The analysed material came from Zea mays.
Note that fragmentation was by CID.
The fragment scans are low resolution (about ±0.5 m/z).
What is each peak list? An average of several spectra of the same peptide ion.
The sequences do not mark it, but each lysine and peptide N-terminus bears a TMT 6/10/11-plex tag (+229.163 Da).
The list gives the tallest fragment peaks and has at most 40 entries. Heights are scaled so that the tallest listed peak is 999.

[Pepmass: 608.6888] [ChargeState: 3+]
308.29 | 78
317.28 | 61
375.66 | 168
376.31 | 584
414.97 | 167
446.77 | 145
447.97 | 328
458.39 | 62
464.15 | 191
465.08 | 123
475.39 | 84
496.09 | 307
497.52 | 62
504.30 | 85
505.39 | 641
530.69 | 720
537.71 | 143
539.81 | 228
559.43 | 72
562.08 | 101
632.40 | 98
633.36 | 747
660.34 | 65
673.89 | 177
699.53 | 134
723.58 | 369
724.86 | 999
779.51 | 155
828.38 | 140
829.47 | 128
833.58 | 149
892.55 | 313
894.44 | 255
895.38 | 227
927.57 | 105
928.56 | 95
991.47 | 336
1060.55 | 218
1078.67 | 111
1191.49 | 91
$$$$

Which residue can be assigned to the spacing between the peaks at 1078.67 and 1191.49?
Gap of 112.82 observed, consistent with residue mass 113.08 for leucine or isoleucine (L/I).

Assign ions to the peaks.
376.31  y(1) +K
505.39  y(2) +E
633.36  y(3) +Q
833.58  y(5) +SL
317.28  b(1) +S
464.15  b(2) +F
779.51  b(5) +DSL
892.55  b(6) +L
446.77  b(6)++
991.47  b(7) +V
496.09  b(7)++
1078.67  b(8) +S
539.81  b(8)++
1191.49  b(9) +L
660.34  b(10)++ +Q
724.86  b(11)++ +E
308.29  y(3)-H2O++
1060.55  b(8)-H2O

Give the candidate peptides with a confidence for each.
SFDSLLVSLQEK (confidence 99%)

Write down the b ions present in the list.
b1, b2, b5, b6, b7, b8, b9, b10 and b11.